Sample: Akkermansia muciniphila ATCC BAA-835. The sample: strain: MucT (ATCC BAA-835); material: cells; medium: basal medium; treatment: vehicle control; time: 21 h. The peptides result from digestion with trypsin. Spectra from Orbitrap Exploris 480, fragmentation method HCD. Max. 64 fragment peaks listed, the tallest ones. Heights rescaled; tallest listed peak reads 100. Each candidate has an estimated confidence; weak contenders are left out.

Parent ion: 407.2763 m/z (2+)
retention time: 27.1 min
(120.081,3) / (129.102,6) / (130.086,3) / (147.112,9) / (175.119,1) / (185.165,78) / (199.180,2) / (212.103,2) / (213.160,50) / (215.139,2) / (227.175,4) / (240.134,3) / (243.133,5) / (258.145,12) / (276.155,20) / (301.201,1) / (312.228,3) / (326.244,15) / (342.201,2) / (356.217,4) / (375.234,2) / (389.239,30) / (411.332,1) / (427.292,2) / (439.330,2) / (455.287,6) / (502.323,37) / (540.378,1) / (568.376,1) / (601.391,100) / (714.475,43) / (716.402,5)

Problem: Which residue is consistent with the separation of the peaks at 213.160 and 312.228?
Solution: Delta = 99.068; match: valine (V) (residue mass 99.068).

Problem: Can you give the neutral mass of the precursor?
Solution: 812.538 Da, the result of (m/z minus 1.00728) times 2.

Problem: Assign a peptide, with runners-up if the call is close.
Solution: VLVLLEK
Probability: 99%

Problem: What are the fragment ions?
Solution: 129.10 -> y1-H2O | 130.09 -> y1-NH3 | 147.11 -> y1 | 185.17 -> a2 | 199.18 -> int. LL-CO | 213.16 -> b2 | 215.14 -> int. LE-CO | 227.18 -> int. LL | 243.13 -> int. LE | 258.15 -> y2-H2O | 276.16 -> y2 | 301.20 -> y5^2+ | 312.23 -> b3 | 326.24 -> int. LVL | 356.22 -> int. LLE | 389.24 -> y3 | 439.33 -> int. LVLL | 455.29 -> int. VLLE | 502.32 -> y4 | 601.39 -> y5 | 714.48 -> y6

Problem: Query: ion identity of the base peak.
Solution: m/z 601.391 is identified as y5, representing the last 5 residues (VLLEK), charge 1+.

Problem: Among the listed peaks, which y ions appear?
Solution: y1, y2, y3, y4, y5 and y6.

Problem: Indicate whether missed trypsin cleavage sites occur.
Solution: Missed sites: 0.